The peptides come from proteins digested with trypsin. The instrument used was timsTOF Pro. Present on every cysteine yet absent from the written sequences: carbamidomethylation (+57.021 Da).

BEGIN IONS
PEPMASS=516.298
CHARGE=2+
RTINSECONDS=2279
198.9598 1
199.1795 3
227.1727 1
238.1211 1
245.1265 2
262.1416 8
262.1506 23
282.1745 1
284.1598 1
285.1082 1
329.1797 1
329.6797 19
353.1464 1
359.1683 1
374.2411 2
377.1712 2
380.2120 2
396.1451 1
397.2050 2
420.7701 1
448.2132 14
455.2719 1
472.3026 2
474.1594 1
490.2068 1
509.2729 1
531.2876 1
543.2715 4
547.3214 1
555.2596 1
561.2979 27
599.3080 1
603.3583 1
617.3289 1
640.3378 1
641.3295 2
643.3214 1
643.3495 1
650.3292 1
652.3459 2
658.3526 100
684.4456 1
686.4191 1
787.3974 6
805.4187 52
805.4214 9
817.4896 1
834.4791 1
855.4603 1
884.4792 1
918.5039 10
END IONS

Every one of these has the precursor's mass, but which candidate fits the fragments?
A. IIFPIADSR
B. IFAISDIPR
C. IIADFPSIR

Best fit: A
Per candidate, the matched b and y ions number 10 for A, 1 for B and 3 for C.

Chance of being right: 0.99
Peak labels: 658.3526 -> y6+, 561.2979 -> y5+, 262.1506 -> y2+, 329.6797 -> y6++, 448.2132 -> y4+, 918.5039 -> y8+, 805.4214 -> y7+, 787.3974 -> y7-H2O+, 199.1795 -> a2+, 641.3295 -> y6-NH3+, 397.2050 -> int PIAD, 377.1712 -> y3+, 245.1265 -> y2-NH3+, 374.2411 -> b3+, 640.3378 -> y6-H2O+, 227.1727 -> b2+, 359.1683 -> y3-H2O+